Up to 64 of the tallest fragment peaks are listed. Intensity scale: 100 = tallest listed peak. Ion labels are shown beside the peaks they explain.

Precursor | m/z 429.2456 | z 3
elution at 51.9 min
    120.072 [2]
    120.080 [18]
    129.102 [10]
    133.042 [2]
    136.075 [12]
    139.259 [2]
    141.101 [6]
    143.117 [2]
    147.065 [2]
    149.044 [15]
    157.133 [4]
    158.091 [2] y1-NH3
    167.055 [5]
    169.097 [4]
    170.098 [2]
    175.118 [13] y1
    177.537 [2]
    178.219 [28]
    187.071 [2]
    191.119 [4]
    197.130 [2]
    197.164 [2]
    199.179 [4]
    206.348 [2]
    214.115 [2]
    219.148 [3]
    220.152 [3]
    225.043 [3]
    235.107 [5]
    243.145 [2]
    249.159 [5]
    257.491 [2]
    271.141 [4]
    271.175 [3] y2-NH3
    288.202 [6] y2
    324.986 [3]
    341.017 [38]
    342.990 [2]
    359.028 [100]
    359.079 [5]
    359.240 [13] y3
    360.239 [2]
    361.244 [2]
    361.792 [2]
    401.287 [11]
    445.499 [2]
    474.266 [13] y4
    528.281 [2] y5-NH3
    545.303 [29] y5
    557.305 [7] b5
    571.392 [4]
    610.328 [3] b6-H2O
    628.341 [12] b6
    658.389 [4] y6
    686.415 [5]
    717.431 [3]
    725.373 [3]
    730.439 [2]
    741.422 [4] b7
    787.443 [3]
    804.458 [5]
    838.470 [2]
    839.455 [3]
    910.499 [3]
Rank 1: SK(gg)GAVAIADAIR
Estimated probability: 0.99
Not ruled out: none in contention
Mass error: -0.0 ppm; Intensity explained: 23%; Backbone bonds with an ion: 7 of 11; Observed mass: 1284.715 Da

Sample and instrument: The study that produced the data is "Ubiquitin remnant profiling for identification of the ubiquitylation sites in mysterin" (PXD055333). The sample comes from Homo sapiens. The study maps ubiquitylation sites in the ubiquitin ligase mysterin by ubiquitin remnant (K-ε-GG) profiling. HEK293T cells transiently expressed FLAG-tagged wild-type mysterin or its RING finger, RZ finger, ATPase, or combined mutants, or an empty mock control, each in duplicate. Sample conditions: strain: HEK293T; material: cells; genotype: mysterin RING finger mutant (H4014N) overexpression; extract: K-ε-GG ubiquitin remnant peptide enrichment. Cleaved with trypsin. The instrument in this experiment was Orbitrap Fusion Lumos; ions were fragmented by HCD.